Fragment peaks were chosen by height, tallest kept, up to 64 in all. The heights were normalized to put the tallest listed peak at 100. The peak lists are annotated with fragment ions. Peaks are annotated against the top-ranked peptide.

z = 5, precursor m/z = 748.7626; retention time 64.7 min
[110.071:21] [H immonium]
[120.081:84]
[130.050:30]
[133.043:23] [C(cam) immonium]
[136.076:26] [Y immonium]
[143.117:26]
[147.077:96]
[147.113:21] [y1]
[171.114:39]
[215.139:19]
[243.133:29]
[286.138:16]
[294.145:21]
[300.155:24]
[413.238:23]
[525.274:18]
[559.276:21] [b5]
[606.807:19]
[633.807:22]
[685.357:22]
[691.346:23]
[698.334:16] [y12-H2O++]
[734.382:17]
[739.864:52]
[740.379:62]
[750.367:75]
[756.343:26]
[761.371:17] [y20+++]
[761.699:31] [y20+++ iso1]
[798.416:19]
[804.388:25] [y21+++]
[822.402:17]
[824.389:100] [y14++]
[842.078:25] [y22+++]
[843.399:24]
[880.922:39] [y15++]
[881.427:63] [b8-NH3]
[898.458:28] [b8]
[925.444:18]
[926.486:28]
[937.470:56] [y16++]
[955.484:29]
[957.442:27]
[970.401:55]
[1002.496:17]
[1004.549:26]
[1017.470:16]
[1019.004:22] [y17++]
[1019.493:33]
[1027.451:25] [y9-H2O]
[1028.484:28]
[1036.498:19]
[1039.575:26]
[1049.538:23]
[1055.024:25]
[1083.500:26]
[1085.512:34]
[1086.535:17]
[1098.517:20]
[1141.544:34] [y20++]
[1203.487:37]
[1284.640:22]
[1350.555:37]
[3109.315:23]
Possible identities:
1. QLSETPLEC[Carbamidomethyl]SALESSAYILPHRPDNIESC[Carbamidomethyl]THGK: 90%
Elemental formula: C158H251N45O56S2
Mass error: +4.0 ppm
Share of listed intensity explained: 30%
Protein's organism: Mus musculus
Observed mass: 3738.777 Da

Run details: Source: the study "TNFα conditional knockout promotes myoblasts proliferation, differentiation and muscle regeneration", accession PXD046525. The material is from Mus musculus. Sample details: material: primary myoblasts; genotype: floxed control (Tnf flox); time: 2 days differentiation; extract: nuclear protein fraction. enzyme=trypsin. The spectra come from Orbitrap Exploris 480, and fragmentation was by HCD.